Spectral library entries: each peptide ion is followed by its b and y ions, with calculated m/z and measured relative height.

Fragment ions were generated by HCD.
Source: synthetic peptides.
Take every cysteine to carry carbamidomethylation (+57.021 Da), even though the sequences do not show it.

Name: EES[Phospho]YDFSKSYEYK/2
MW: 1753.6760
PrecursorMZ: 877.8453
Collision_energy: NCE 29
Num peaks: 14
147.1128 36 y(1)
259.0925 9 b(2)
310.1761 100 y(2)
439.2187 16 y(3)
526.2584 8 y(8)^2
583.7719 9 y(9)^2
602.2820 17 y(4)
665.3035 20 y(10)^2
689.3141 48 y(5)
748.8027 11 y(11)^2
817.4091 22 y(6)
904.4411 52 y(7)
1051.5095 54 y(8)
1166.5364 35 y(9)

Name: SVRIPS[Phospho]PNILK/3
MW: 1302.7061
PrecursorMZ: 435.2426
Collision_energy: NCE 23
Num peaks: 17
147.1128 16 y(1)
187.1077 18 b(2)
228.6501 2 b(4)^2
260.1969 5 y(2)
292.6920 15 y(5)^2
343.2088 11 b(3)
373.2809 5 y(3)
424.7175 36 y(7)^2
456.2929 34 b(4)
466.2235 2 b(8)^2
487.3239 7 y(4)
522.7655 6 b(9)^2
559.3101 100 y(9)^2
584.3766 17 y(5)
608.8443 10 y(10)^2
848.4277 5 y(7)
1044.5238 2 b(9)

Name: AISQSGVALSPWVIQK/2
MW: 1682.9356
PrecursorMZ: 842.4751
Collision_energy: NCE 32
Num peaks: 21
147.1128 14 y(1)
185.1284 51 b(2)
272.1605 14 b(3)
275.1714 26 y(2)
388.2554 52 y(3)
400.2191 5 b(4)
487.2511 8 b(5)
487.3239 29 y(4)
544.2725 5 b(6)
643.3409 13 b(7)
673.4032 6 y(5)
714.3781 7 b(8)
770.4559 100 y(6)
827.4622 3 b(9)
857.4880 87 y(7)
970.5720 49 y(8)
1041.6091 99 y(9)
1140.6776 20 y(10)
1197.6990 44 y(11)
1284.7311 49 y(12)
1499.8217 7 y(14)

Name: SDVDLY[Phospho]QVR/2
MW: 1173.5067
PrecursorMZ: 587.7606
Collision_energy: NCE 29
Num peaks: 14
175.1190 8 y(1)
203.0663 23 b(2)
274.1874 4 y(2)
302.1347 8 b(3)
379.6835 7 y(5)^2
402.2459 8 y(3)
417.1616 11 b(4)
437.1969 6 y(6)^2
486.7311 11 y(7)^2
530.2457 2 b(5)
645.2756 42 y(4)
758.3597 41 y(5)
873.3866 100 y(6)
972.4550 18 y(7)

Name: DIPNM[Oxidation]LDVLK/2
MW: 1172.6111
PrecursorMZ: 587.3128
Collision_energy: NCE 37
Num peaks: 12
147.1128 79 y(1)
229.1183 21 b(2)
260.1969 41 y(2)
359.2653 41 y(3)
473.2573 100 y(8)^2
474.2922 38 y(4)
587.2494 79 b(5)
587.3763 31 y(5)
700.3334 3 b(6)
734.4117 31 y(6)
848.4546 62 y(7)
945.5074 41 y(8)

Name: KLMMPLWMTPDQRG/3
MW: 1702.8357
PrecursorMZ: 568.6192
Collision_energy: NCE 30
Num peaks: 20
242.1863 3 b(2)
286.6430 48 y(5)^2
337.1668 16 y(6)^2
360.1990 46 y(3)
373.2268 5 b(3)
450.7453 6 b(7)^2
475.2259 11 y(4)
495.7267 1 y(8)^2
504.2673 18 b(4)
516.2656 2 b(8)^2
566.7894 4 b(9)^2
572.2787 100 y(5)
601.3200 5 b(5)
673.3264 42 y(6)
714.4041 39 b(6)
804.3669 23 y(7)
900.4834 30 b(7)
990.4462 6 y(8)
1031.5239 9 b(8)
1132.5715 2 b(9)

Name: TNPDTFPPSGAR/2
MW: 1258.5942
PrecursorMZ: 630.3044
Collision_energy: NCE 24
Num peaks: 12
216.0979 19 b(2)
292.6612 2 y(6)^2
487.2623 4 y(5)
522.7591 100 y(10)^2
529.2253 3 b(5)
579.7805 3 y(11)^2
584.3151 62 y(6)
676.2937 7 b(6)
731.3835 14 y(7)
832.4312 9 y(8)
947.4581 4 y(9)
1044.5109 31 y(10)

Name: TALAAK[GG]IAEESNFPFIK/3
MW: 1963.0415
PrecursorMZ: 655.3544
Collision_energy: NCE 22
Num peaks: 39
147.1128 10 y(1)
173.0921 51 b(2)
260.1969 2 y(2)
286.1761 27 b(3)
357.2133 11 b(4)
383.2183 1 y(6)^2
407.2653 1 y(3)
426.7343 3 y(7)^2
427.7584 3 b(8)^2
428.2504 6 b(5)
491.2556 2 y(8)^2
492.2797 4 b(9)^2
504.3181 23 y(4)
555.7769 5 y(9)^2
556.8010 4 b(10)^2
591.2955 6 y(10)^2
600.3170 2 b(11)^2
647.8375 5 y(11)^2
651.3865 10 y(5)
657.3384 2 b(12)^2
670.3882 6 b(6)
730.8726 5 b(13)^2
765.4294 11 y(6)
768.9065 19 y(12)^2
783.4723 7 b(7)
804.4250 50 y(13)^2
839.9436 81 y(14)^2
852.4614 20 y(7)
852.9332 3 b(15)^2
854.5094 6 b(8)
896.4856 100 y(15)^2
909.4753 2 b(16)^2
932.0042 7 y(16)^2
981.5040 11 y(8)
983.5520 4 b(9)
1110.5466 9 y(9)
1112.5946 2 b(10)
1181.5837 9 y(10)
1294.6677 3 y(11)

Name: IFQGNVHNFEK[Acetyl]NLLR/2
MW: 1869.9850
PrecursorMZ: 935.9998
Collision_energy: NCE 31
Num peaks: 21
175.1190 27 y(1)
261.1598 7 b(2)
288.2030 4 y(2)
389.2183 13 b(3)
515.3300 6 y(4)
560.2827 5 b(5)
606.8278 26 y(9)^2
659.3511 5 b(6)
685.4355 17 y(5)
741.8942 27 y(12)^2
796.4100 7 b(7)
805.9235 12 y(13)^2
814.4781 20 y(6)
879.4577 33 y(14)^2
961.5466 34 y(7)
1075.5895 67 y(8)
1212.6484 100 y(9)
1311.7168 23 y(10)
1425.7598 12 y(11)
1482.7811 25 y(12)
1610.8397 6 y(13)

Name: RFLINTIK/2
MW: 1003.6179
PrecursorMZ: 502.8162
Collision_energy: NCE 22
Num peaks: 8
147.1128 60 y(1)
260.1969 16 y(2)
373.2214 40 b(6)^2
429.7634 5 b(7)^2
644.3879 7 b(5)
745.4355 81 b(6)
848.5240 7 y(7)
858.5196 100 b(7)